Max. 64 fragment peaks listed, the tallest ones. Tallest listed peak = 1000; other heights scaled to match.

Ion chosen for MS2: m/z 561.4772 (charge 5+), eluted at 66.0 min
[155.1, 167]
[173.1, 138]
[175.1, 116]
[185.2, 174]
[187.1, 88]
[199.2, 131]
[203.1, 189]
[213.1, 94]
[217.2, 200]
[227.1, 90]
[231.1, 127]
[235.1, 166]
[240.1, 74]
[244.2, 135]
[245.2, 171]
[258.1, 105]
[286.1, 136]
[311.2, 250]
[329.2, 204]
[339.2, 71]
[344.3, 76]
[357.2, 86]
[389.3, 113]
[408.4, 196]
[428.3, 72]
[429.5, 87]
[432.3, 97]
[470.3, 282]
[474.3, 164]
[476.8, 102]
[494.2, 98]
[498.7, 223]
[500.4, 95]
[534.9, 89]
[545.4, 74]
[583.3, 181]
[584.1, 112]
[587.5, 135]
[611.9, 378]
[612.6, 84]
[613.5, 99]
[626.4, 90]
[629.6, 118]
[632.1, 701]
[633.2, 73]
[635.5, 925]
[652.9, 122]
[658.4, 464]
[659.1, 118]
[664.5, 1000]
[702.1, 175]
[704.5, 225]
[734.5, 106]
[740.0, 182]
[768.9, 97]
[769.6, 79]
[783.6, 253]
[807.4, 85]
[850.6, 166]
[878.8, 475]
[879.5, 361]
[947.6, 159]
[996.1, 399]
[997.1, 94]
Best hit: AN(deam)GLVMLLPHGYEGQGPEHSSARPER
Confidence: probable
Precursor error: -0.4 ppm
Precursor neutral mass: 2802.350 Da
Residues the ladder does not order: A1-N2, V5-M6, G14-Q15, G16-P17, E18-E25
Peak annotations: y1 +R = 175.1; y9²⁺ = 534.9; y11²⁺ +GP = 611.9; y13²⁺ +GQ = 704.5; y14²⁺ +E = 768.9; y15²⁺ +Y = 850.6; y16²⁺ +G = 878.8; y17²⁺ +H = 947.6; y17³⁺ = 632.1; y18²⁺ +P = 996.1; y18³⁺ = 664.5; y20³⁺ +LL = 740.0; b2 +AN(deam) = 187.1; b3 +G = 244.2; b4 +L = 357.2; y2-H2O = 286.1; b3-NH3 = 227.1; b4-H2O = 339.2; a5 = 428.3; y8²⁺ or y13³⁺ = 470.3

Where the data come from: The study's record names Rhizobium sp. Leaf68 and Sphingomonas sp. Leaf257. Cell pellets lysed in urea with sonication, reduced, alkylated, trypsin digested, C18 desalted; analysed by nanoUPLC on Orbitrap Fusion Tribrid, 3% ACN/0.1% FA resolubilization. Proteins were subjected to digestion with trypsin. The instrument in this experiment was Orbitrap Fusion; ions were fragmented by HCD. MS2 resolution: low (0.5 m/z tolerance).